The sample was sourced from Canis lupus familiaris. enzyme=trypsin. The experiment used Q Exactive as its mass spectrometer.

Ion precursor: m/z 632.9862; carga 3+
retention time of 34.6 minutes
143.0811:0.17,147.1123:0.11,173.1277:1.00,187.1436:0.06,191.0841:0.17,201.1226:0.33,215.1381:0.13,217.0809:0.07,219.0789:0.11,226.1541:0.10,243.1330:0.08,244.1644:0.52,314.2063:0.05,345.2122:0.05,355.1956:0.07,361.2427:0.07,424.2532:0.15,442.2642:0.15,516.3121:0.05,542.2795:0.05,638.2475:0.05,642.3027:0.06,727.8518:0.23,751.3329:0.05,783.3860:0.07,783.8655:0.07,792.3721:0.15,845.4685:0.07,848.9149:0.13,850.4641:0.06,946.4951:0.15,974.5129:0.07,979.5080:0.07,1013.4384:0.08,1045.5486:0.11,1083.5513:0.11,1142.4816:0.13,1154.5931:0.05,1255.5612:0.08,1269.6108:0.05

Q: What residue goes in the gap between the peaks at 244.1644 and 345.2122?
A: Peak-to-peak difference 101.0478; matches threonine (T), residue mass 101.0477.

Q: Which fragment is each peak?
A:
147.1123  y1 +K
244.1644  y2 +P
345.2122  y3 +T
442.2642  y4 +P
946.4951  y8
1083.5513  y9 +H
542.2795  y9++
1154.5931  y10 +A
1269.6108  y11 +D
727.8518  y13++ +GQ
792.3721  y14++ +E
848.9149  y15++ +L
201.1226  b2 +SL
314.2063  b3 +L
226.1541  y2-H2O
424.2532  y4-H2O
783.8655  y14-NH3++
173.1277  a2
215.1381  int(LE-CO)
243.1330  int(LE)

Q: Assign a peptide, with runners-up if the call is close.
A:
* SLLEGQDAHYNNLPTPK	0.99

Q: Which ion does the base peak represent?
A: m/z 173.1277 = a2; the first 2 residues (SL), charge 1+, minus CO.

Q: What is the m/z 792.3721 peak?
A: Identity of m/z 792.3721: y14++ - the last 14 residues (EGQDAHYNNLPTPK), charge 2+.